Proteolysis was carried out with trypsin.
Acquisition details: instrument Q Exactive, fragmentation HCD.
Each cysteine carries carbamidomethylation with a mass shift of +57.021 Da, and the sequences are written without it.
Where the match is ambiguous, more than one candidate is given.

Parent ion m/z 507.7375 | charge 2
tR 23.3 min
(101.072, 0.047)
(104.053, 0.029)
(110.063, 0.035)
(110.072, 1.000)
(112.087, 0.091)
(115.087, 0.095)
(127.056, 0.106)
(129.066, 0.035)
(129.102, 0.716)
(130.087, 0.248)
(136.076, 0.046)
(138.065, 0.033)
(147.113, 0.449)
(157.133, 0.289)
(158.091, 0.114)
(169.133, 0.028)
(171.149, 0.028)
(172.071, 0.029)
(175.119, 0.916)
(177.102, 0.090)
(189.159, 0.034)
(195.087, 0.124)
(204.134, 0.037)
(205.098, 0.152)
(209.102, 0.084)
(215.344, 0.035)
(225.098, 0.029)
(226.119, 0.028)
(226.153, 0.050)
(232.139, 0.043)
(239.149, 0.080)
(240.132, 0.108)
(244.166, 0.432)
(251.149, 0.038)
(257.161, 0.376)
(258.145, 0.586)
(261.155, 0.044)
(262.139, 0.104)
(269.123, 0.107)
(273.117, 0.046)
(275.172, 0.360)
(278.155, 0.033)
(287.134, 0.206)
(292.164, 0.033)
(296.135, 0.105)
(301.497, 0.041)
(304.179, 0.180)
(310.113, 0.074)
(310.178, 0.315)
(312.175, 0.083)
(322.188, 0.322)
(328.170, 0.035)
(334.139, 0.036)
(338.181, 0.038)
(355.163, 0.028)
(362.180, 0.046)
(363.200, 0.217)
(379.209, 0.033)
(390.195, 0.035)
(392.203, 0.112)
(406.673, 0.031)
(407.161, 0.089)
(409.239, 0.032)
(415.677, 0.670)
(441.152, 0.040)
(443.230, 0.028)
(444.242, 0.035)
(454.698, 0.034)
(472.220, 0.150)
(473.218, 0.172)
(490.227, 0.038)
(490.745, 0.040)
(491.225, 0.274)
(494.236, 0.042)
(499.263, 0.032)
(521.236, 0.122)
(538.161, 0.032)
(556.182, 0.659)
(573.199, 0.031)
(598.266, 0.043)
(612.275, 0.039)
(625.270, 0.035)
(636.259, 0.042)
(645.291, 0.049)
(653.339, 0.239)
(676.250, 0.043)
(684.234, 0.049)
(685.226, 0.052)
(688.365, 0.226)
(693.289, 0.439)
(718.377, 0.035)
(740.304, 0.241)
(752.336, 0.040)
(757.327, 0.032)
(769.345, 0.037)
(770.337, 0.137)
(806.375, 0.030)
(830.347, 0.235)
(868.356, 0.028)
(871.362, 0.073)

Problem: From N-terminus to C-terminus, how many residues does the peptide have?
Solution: Peptide length = 9 residues.

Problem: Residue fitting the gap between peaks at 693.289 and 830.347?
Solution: The residue mass of histidine (H) is 137.059, which matches the gap of 137.058.

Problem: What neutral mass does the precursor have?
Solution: 1013.460 Da, the result of (m/z minus 1.00728) times 2.

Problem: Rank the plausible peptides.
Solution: ALHGDMDQK, probability 0.99

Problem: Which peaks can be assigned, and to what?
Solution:
m/z 147.113: y1
m/z 275.172: y2
m/z 390.195: y3
m/z 521.236: y4
m/z 636.259: y5
m/z 693.289: y6
m/z 830.347: y7
m/z 415.677: y7++
m/z 472.220: y8++
m/z 322.188: b3
m/z 379.209: b4
m/z 494.236: b5
m/z 625.270: b6
m/z 740.304: b7
m/z 868.356: b8
m/z 129.102: y1-H2O
m/z 130.087: y1-NH3
m/z 257.161: y2-H2O
m/z 258.145: y2-NH3
m/z 406.673: y7-H2O++
m/z 407.161: y7-NH3++
m/z 304.179: b3-H2O
m/z 157.133: a2
m/z 195.087: HG internal
m/z 251.149: LH internal
m/z 310.113: HGD internal
m/z 101.072: immonium Q
m/z 104.053: immonium M
m/z 110.072: immonium H

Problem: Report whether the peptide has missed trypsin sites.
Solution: None were missed.

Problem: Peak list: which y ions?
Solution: y1, y2, y3, y4, y5, y6, y7 and y8.